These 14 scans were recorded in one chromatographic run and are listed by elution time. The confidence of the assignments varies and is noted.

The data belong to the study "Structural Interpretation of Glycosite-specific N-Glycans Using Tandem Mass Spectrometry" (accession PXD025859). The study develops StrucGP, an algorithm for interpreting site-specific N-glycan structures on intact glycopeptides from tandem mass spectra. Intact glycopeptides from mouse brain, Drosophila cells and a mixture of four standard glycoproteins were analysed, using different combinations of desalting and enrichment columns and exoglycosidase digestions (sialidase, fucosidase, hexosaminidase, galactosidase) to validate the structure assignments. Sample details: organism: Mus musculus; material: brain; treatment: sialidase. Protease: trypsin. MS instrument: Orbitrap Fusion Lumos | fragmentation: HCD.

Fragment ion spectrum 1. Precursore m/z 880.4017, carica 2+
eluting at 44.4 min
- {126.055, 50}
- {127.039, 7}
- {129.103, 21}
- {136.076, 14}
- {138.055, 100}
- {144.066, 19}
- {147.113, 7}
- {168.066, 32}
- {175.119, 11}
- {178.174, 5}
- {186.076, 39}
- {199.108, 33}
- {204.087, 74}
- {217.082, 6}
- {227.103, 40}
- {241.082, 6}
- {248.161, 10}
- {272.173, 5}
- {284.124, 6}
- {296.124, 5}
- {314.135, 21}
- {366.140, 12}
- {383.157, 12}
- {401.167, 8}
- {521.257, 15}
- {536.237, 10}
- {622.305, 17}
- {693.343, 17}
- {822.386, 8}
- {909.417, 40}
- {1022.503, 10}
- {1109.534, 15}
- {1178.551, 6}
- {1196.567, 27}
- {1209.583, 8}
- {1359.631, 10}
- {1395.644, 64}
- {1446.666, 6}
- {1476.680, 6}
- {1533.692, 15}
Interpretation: PESSYSSISEATGSETK (secure, 99%)
Explained intensity: 45%
Specificity: one end was not made by the enzyme
Peak annotations: [(227.103, "b2"), (909.417, "y9"), (199.108, "a2"), (1196.567, "y12"), (314.135, "b3"), (129.103, "y1-H2O"), (622.305, "y6"), (693.343, "y7"), (521.257, "y5"), (1533.692, "y15"), (1109.534, "y11"), (136.076, "imm. Y"), (383.157, "b4-H2O"), (1022.503, "y10"), (248.161, "y2"), (1359.631, "y13"), (822.386, "y8"), (401.167, "b4"), (147.113, "y1"), (1178.551, "y12-H2O"), (217.082, "internal ES"), (1446.666, "y14"), (296.124, "b3-H2O")]

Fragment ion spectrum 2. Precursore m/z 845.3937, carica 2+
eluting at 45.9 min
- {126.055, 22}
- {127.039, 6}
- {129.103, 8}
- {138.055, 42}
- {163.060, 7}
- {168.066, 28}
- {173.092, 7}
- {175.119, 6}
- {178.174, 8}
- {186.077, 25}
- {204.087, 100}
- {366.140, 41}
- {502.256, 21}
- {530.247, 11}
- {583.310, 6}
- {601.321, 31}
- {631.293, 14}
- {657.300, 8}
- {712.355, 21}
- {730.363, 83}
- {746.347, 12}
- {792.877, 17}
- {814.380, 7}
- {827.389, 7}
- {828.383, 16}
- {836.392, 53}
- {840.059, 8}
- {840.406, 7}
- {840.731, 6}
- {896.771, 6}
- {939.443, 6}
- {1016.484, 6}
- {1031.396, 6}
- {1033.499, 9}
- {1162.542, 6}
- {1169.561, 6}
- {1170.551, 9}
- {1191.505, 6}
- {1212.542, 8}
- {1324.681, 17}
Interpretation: INENDAENMLEEIR (uncertain, 40%)
Peak annotations: [(836.392, "precursor-H2O^2"), (1033.499, "y8"), (1016.484, "y8-NH3"), (1031.396, "b9"), (175.119, "y1")]

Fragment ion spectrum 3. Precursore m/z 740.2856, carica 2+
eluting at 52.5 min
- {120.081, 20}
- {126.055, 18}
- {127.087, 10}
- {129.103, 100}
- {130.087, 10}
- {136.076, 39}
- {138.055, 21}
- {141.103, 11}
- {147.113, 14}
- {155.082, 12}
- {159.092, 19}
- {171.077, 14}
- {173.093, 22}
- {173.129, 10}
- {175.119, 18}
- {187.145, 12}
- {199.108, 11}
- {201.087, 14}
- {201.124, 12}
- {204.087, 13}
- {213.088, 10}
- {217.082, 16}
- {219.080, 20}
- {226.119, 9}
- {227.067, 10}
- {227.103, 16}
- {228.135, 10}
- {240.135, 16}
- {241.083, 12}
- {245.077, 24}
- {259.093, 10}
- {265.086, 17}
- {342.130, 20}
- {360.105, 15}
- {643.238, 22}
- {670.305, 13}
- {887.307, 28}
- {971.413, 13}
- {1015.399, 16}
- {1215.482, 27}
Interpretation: unidentified

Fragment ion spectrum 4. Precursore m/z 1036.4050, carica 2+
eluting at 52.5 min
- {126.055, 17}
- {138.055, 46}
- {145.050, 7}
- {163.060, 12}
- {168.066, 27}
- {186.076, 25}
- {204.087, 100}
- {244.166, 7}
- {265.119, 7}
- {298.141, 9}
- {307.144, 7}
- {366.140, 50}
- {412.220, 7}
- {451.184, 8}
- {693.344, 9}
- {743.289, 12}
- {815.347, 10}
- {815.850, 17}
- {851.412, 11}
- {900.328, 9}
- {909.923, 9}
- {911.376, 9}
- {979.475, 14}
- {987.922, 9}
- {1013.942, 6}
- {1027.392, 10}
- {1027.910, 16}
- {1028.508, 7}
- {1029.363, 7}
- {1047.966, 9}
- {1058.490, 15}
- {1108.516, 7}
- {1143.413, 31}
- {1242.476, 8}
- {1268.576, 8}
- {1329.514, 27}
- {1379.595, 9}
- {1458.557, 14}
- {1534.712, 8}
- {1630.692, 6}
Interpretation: unknown

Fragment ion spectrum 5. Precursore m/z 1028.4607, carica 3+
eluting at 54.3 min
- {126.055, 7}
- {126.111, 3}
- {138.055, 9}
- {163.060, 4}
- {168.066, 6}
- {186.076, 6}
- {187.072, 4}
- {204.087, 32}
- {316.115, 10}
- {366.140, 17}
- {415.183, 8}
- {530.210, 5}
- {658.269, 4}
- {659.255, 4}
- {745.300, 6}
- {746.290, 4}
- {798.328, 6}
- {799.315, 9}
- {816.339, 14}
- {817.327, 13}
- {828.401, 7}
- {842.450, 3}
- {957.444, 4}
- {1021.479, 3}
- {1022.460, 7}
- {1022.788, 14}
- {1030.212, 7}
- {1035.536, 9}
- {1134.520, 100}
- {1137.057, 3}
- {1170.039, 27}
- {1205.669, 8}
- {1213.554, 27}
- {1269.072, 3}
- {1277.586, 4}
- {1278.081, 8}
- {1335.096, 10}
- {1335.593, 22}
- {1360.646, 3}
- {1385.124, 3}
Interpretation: GEEVDQSAPEQEQ[+0.9840]PATVSHEEEQ[+0.9840]ASTIR (favoured, 75%); GEEVDQSAPEQ[+0.9840]EQPATVSHEEEQ[+0.9840]ASTIR (outside chance, 10%)
Peak annotations for the first candidate: [(1134.520, "y20^2"), (1170.039, "y21^2"), (1213.554, "y22^2"), (1335.593, "y24^2 iso1"), (816.339, "b8"), (1022.788, "precursor-NH3^3"), (316.115, "b3"), (1335.096, "y24^2"), (799.315, "b8-NH3"), (1278.081, "y23^2 iso1"), (415.183, "b4"), (828.401, "y15^2"), (1022.460, "precursor-H2O^3"), (798.328, "b8-H2O"), (745.300, "b7"), (530.210, "b5"), (658.269, "b6"), (187.072, "b2"), (1277.586, "y23^2"), (957.444, "y17^2"), (1021.479, "y18^2"), (1269.072, "y23-NH3^2")]

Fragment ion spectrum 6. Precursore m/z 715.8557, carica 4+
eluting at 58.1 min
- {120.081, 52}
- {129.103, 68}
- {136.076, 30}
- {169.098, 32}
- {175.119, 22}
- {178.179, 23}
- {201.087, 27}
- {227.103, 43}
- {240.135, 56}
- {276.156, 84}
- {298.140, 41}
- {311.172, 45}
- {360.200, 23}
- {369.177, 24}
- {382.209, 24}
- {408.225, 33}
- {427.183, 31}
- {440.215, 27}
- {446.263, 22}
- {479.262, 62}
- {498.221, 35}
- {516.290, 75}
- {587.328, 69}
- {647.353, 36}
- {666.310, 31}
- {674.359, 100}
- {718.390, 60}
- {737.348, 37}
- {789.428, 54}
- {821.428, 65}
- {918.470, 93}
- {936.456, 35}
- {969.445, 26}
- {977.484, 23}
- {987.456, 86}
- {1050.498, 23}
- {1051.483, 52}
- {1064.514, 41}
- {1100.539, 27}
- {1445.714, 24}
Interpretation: APAPAAPAAAEPQ[+0.9840]AEAPAAAASSEQ[+0.9840]SVAVKE (uncertain, 50%); APAPAAPAAAEPQAEAPAAAASSEQ[+0.9840]SVAVKE with an M+1 precursor (outside chance, 30%)
Peak annotations for the first candidate: [(918.470, "b11"), (276.156, "y2"), (479.262, "b6"), (718.390, "b9"), (240.135, "b3"), (789.428, "b10"), (311.172, "internal APAA"), (1064.514, "y10"), (298.140, "internal AEP"), (647.353, "b8"), (498.221, "internal PQ[+0.9840]AEA"), (408.225, "b5"), (169.098, "b2"), (427.183, "internal AEPQ[+0.9840]"), (440.215, "internal PAAAE"), (1445.714, "y15"), (382.209, "internal PAAAA"), (369.177, "internal AAEP"), (977.484, "y9"), (446.263, "y4")]

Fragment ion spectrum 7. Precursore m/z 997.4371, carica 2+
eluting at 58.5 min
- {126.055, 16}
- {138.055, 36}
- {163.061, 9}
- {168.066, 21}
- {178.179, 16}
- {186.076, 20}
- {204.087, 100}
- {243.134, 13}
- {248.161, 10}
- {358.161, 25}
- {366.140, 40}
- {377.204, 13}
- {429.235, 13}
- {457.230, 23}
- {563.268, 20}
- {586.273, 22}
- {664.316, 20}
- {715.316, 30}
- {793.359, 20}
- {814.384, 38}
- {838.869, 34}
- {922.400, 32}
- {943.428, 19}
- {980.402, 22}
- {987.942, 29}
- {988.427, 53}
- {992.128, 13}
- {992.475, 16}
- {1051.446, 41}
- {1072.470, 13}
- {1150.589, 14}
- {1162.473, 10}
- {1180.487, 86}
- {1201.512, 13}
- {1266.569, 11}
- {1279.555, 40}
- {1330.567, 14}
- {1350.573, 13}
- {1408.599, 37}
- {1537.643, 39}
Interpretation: LEDVEEVEEEETGEETK (secure, 99%)
Explained intensity: 61%
Specificity: one end was not made by the enzyme
Peak annotations: [(1180.487, "y10"), (988.427, "precursor-H2O^2"), (1051.446, "y9"), (1279.555, "y11"), (1537.643, "y13"), (814.384, "b7"), (1408.599, "y12"), (922.400, "y8"), (715.316, "b6"), (358.161, "b3"), (457.230, "b4"), (586.273, "b5"), (664.316, "y6"), (793.359, "y7"), (563.268, "y5"), (943.428, "b8"), (1330.567, "b11"), (429.235, "a4"), (1072.470, "b9"), (243.134, "b2"), (377.204, "y3"), (1201.512, "b10"), (248.161, "y2"), (1162.473, "y10-H2O")]

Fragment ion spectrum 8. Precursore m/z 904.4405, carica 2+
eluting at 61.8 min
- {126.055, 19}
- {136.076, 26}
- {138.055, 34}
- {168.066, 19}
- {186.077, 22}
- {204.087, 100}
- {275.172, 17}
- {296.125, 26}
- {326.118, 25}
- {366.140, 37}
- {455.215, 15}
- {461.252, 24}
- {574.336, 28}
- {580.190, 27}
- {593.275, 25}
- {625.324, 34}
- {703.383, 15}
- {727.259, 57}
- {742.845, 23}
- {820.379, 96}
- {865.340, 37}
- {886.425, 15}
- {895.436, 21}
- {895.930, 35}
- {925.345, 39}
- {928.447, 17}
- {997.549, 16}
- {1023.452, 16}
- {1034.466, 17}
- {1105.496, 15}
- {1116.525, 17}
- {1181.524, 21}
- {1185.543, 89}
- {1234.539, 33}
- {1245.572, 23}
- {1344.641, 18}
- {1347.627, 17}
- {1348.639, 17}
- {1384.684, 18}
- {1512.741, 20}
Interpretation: GSVAAGLASAGGGGSGAGVGAYGG (uncertain, 60%)
Peak annotations: [(895.930, "precursor-H2O^2 iso1"), (1234.539, "y17-H2O"), (136.076, "imm. Y"), (296.125, "y3"), (895.436, "precursor-H2O^2"), (1181.524, "y16"), (1512.741, "b21"), (1384.684, "b19"), (1348.639, "y18-H2O iso1"), (1347.627, "y18-H2O"), (1023.452, "y14")]

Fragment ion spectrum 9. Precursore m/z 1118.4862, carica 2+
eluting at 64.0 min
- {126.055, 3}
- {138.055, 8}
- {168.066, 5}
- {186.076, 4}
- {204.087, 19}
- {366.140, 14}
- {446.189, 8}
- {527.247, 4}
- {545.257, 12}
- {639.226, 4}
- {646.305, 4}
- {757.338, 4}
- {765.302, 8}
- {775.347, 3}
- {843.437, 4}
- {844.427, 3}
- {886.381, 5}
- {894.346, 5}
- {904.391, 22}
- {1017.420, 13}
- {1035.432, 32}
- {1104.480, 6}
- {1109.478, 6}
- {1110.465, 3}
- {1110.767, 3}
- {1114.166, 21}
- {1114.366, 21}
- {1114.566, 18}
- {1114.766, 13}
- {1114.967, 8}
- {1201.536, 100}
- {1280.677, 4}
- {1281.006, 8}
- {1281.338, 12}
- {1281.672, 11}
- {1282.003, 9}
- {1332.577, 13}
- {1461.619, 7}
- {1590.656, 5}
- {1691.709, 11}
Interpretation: DTSAAVTEEMPPLEGDDDTSR (probable, 90%)
Explained intensity: 58%
Specificity: one end was not made by the enzyme
Peak annotations: [(1201.536, "y11"), (1035.432, "b10"), (904.391, "b9"), (1017.420, "b10-H2O"), (1332.577, "y12"), (545.257, "b6"), (1691.709, "y15"), (765.302, "y7"), (446.189, "b5"), (1461.619, "y13"), (1109.478, "precursor-H2O^2"), (1104.480, "y10"), (894.346, "y8"), (1590.656, "y14"), (886.381, "b9-H2O"), (757.338, "b8-H2O"), (646.305, "b7"), (527.247, "b6-H2O"), (775.347, "b8")]

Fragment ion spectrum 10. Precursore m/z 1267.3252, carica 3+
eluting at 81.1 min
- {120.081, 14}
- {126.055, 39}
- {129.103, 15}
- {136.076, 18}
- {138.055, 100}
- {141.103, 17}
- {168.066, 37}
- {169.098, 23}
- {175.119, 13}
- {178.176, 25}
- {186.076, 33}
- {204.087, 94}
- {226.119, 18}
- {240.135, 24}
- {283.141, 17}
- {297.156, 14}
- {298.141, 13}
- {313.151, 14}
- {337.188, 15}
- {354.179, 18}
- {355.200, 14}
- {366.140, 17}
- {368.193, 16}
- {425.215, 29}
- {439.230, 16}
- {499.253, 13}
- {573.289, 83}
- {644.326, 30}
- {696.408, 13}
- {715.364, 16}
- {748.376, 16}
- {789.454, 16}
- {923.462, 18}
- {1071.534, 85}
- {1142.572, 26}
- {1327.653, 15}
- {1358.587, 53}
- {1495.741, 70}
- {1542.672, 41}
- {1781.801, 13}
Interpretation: APEPKPEFHVHEPGKLQFEVQKVDRPVDTSETK with an M+1 precursor (uncertain, 45%); SHGGPALSREGSGRWGTGSSILSALQDLFSVTWLNR (outside chance, 10%)
Peak annotations for the first candidate: [(1495.741, "b13"), (169.098, "b2"), (283.141, "y5^2"), (141.103, "a2"), (748.376, "b13^2"), (129.103, "y1-H2O"), (120.081, "imm. F"), (298.141, "b3")]

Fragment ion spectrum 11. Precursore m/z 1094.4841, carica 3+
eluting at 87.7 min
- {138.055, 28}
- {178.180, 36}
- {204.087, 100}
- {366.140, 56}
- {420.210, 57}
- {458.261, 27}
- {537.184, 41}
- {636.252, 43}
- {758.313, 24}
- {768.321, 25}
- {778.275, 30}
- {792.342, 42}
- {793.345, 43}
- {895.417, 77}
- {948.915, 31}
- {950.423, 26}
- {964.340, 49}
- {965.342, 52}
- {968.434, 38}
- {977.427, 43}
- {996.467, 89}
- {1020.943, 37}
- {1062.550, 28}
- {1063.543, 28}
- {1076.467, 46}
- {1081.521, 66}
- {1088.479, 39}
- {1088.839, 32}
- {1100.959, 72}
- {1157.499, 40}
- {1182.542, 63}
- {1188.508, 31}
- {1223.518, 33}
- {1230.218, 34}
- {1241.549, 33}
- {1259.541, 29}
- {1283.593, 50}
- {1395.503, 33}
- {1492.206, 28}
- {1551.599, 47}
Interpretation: VFDAGDYSLLC[+57.0215]SGPSEN[+0.9840]GQTWTGGDFVSADK (favoured, 70%); VFDAGDYSLLC[+57.0215]SGPSENGQ[+0.9840]TWTGGDFVSADK (outside chance, 15%)
Peak annotations for the first candidate: [(996.467, "y10"), (895.417, "y9"), (1100.959, "y21^2"), (1081.521, "b10"), (1182.542, "y11"), (420.210, "y4"), (1283.593, "y12"), (977.427, "y19^2"), (1157.499, "y22^2"), (1088.479, "precursor-H2O^3"), (968.434, "b9"), (1020.943, "y20^2"), (1241.549, "b11"), (948.915, "y18^2"), (950.423, "b9-H2O"), (768.321, "b7")]

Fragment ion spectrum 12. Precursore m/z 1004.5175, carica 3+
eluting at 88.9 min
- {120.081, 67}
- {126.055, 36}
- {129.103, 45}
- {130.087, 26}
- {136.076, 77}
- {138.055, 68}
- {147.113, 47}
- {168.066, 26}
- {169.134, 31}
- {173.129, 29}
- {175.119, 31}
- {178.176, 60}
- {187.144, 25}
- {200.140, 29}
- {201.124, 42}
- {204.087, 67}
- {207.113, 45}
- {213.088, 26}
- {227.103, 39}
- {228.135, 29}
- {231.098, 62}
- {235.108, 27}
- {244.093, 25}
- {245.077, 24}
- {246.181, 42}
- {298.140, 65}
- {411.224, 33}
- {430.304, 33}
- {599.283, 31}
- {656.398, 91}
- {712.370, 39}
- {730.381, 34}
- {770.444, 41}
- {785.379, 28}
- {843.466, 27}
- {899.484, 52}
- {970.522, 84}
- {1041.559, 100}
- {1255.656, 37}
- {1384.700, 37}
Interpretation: SFQ[+0.9840]GPVLIGSAQ[+0.9840]GGVNIEDVAAENPEAIVK (uncertain, 40%); SFQ[+0.9840]GPVLIGSAQGGVNIEDVAAENPEAIVK with an M+1 precursor (outside chance, 25%); SFQ[+0.9840]GPVLIGSAQGGVN[+0.9840]IEDVAAENPEAIVK (outside chance, 20%)
Peak annotations for the first candidate: [(1041.559, "y10"), (656.398, "y6"), (970.522, "y9"), (120.081, "imm. F"), (298.140, "internal PEA"), (899.484, "y8"), (147.113, "y1"), (207.113, "a2"), (129.103, "y1-H2O"), (246.181, "y2"), (770.444, "y7"), (227.103, "internal PE"), (712.370, "b7-H2O"), (1255.656, "y12"), (1384.700, "y13"), (730.381, "b7"), (411.224, "internal PEAI"), (430.304, "y4"), (599.283, "b6-H2O"), (228.135, "internal NI"), (200.140, "internal NI-CO"), (843.466, "b8"), (235.108, "b2"), (130.087, "y1-NH3"), (244.093, "internal EN"), (245.077, "internal ED")]

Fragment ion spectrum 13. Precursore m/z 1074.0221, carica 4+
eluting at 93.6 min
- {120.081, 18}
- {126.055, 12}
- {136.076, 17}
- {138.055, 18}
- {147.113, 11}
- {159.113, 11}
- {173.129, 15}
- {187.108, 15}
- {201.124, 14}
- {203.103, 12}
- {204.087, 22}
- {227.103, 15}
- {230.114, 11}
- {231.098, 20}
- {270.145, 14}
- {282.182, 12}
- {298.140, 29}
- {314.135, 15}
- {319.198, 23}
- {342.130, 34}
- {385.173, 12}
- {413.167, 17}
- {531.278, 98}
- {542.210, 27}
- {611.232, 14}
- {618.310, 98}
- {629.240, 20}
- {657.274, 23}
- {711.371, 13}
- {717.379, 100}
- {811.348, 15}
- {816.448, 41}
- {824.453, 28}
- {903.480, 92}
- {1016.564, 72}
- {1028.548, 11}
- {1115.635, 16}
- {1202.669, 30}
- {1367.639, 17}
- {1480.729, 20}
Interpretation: TQ[+0.9840]EPAEPQKDELLGFTDQSFSPEDAESLSVLSVVSPDTAK (probable, 85%)
Explained intensity: 83%
Peak annotations: [(717.379, "y7"), (618.310, "y6"), (531.278, "y5"), (903.480, "y9"), (1016.564, "y10"), (816.448, "y8"), (342.130, "b3-H2O"), (1202.669, "y12"), (298.140, "internal EPA"), (542.210, "internal PEDAE"), (657.274, "b6"), (319.198, "y3"), (231.098, "b2"), (1480.729, "b13"), (629.240, "internal PEDAES"), (120.081, "imm. F"), (413.167, "internal PEDA"), (1367.639, "b12"), (1115.635, "y11"), (314.135, "internal SPE"), (227.103, "internal EP"), (187.108, "internal SV"), (201.124, "y2-NH3"), (711.371, "internal PQKDEL"), (203.103, "a2"), (385.173, "internal PDTA"), (147.113, "y1"), (159.113, "internal SV-CO")]

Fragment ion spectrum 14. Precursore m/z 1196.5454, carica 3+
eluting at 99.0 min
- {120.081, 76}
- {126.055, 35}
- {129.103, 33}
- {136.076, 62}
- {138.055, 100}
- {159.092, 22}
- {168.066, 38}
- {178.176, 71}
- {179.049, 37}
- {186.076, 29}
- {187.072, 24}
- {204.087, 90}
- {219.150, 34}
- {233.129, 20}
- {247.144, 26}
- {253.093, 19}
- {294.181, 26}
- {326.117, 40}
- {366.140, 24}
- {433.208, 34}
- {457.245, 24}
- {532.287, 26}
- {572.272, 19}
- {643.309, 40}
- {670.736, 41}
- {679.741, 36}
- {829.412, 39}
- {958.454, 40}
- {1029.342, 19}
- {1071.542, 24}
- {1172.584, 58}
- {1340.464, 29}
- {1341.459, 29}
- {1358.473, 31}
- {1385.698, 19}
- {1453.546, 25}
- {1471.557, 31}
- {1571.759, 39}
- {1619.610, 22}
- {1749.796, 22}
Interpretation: HDSEQ[+0.9840]DNSDNNTIFVQGLGENVTIESVADYFK with an M+1 precursor (favoured, 75%); HDSEQ[+0.9840]DNSDNNTIFVQ[+0.9840]GLGENVTIESVADYFK (outside chance, 10%)
Peak annotations for the first candidate: [(120.081, "imm. F"), (136.076, "imm. Y"), (1172.584, "y10"), (670.736, "b12-H2O^2"), (643.309, "y5"), (958.454, "y8"), (829.412, "y7"), (1571.759, "y14"), (679.741, "b12^2"), (219.150, "internal FV-CO"), (129.103, "y1-H2O"), (1471.557, "b13"), (1358.473, "b12"), (1341.459, "b12-H2O iso1"), (1340.464, "b12-H2O"), (247.144, "internal FV"), (294.181, "y2"), (1453.546, "b13-H2O"), (1071.542, "y9"), (187.072, "internal GE"), (457.245, "y3"), (572.272, "y4"), (1029.342, "b9"), (253.093, "b2"), (1385.698, "y12")]